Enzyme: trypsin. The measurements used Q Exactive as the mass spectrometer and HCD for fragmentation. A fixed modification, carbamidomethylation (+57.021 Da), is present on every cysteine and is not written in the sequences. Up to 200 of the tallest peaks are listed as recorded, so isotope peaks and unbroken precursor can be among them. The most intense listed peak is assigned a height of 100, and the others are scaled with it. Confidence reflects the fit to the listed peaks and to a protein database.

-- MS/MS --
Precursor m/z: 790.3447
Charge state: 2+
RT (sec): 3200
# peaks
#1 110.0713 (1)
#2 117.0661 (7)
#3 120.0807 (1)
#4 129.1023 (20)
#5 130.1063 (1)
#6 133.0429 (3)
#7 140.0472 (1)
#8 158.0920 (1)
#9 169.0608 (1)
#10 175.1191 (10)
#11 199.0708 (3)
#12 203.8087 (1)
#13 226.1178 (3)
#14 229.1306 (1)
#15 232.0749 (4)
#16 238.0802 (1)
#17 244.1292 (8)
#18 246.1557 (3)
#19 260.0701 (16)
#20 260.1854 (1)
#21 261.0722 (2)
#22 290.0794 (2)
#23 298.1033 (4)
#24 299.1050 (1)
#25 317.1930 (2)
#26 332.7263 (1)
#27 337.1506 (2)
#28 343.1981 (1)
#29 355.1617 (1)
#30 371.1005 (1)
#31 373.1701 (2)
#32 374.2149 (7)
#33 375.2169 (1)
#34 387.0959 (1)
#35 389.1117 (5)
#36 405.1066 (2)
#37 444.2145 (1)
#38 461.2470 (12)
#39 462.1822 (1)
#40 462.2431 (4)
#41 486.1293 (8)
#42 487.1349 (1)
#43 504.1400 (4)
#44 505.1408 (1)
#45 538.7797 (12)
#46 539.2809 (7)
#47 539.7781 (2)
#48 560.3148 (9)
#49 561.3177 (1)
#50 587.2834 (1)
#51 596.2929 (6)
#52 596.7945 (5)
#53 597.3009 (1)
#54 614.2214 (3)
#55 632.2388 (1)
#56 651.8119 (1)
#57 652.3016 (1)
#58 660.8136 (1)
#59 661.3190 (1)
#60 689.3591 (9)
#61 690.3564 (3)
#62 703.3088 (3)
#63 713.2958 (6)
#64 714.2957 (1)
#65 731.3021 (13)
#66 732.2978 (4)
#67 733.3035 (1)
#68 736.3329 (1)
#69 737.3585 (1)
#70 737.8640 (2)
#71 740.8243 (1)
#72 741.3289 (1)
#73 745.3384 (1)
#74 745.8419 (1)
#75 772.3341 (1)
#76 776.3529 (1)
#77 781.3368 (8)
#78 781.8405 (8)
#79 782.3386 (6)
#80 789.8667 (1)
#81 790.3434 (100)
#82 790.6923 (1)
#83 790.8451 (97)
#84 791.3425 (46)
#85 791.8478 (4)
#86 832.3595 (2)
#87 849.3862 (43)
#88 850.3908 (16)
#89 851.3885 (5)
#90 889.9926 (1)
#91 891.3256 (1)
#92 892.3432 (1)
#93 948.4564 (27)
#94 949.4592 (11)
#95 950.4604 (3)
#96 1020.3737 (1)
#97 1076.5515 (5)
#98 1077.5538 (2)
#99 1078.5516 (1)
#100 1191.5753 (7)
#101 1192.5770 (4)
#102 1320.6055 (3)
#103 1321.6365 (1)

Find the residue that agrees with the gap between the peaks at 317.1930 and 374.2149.
A gap of 57.0219 fits glycine (G), residue mass 57.0215.

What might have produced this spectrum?
[Formyl]-ACEDKVCEVSGAAR
Match confidence: 0.90

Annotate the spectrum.
prec^2 790.3434
prec^2+i 790.8451
prec^2+2i 791.3425
y8 849.3862
y9 948.4564
b2 260.0701
y8+i 850.3908
b6 731.3021
y5 461.2470
y10^2 538.7797
y9+i 949.4592
y1 175.1191
y6 560.3148
y7 689.3591
prec-18^2 781.3368
prec-18^2+i 781.8405
int(DK) 244.1292
b4-18 486.1293
y10^2+i 539.2809
y11 1191.5753
y4 374.2149
y11^2 596.2929
b6-18 713.2958
prec-18^2+2i 782.3386
y11^2+i 596.7945
y10 1076.5515
b3 389.1117
y8+2i 851.3885
y11+i 1192.5770
a2 232.0749
b4 504.1400
prec^2+3i 791.8478
y2 246.1557
C(cam) immonium 133.0429
y7+i 690.3564
y9+2i 950.4604
b5-18 614.2214
a6 703.3088
y8-17 832.3595
y10^2+2i 539.7781
y10+i 1077.5538
b2+i 261.0722
int(EDK) 373.1701
int(CE) 290.0794
int(CED) 405.1066
y3 317.1930
y6+i 561.3177
b6-18+i 714.2957
b8 1020.3737
int(EDK-18) 355.1617
b4-18+i 487.1349
y13^2+i 741.3289
y10+2i 1078.5516
y11^2+2i 597.3009
y12^2 660.8136
b7 891.3256
b3-18 371.1005
int(DKV) 343.1981
y4+i 375.2169
y12-17^2 652.3016
y12-18^2 651.8119
y2-17 229.1306
y13^2 740.8243
b5 632.2388
b4+i 505.1408
int(CED-18) 387.0959
y11-18^2 587.2834
y1-17 158.0920
y12^2+i 661.3190